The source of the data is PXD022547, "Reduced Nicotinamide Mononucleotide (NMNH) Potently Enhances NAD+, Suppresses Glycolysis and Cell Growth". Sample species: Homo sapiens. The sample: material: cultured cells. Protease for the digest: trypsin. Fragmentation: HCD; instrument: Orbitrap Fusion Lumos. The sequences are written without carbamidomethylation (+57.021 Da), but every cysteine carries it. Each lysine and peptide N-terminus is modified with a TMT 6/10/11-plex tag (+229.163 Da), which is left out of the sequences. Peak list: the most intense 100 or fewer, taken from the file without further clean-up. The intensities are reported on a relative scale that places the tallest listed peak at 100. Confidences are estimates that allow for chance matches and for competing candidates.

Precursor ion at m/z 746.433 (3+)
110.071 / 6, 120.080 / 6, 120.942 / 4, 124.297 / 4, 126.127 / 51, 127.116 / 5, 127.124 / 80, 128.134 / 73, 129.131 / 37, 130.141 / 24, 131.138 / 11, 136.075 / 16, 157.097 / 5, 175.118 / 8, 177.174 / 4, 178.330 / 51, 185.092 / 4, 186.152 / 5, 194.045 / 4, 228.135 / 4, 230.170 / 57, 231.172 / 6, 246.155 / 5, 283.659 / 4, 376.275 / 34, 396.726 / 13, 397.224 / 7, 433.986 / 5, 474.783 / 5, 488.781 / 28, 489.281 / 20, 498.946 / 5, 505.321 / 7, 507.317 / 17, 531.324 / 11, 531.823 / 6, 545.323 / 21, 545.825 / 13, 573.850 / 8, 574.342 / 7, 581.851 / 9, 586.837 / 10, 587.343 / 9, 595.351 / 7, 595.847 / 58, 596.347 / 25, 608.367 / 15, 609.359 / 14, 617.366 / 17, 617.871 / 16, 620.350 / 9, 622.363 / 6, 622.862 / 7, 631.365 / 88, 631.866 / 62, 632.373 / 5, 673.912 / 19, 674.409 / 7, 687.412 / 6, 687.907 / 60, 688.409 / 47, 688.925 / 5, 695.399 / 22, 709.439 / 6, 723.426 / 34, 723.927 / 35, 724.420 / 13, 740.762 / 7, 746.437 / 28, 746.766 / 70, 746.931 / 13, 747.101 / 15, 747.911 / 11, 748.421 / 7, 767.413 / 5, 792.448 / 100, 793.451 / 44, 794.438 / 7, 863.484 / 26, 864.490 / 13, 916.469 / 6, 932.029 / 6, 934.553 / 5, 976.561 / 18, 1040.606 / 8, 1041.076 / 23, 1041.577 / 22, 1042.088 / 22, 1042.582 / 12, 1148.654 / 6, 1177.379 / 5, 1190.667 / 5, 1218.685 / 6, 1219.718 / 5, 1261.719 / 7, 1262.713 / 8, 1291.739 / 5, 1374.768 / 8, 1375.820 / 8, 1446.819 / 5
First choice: none found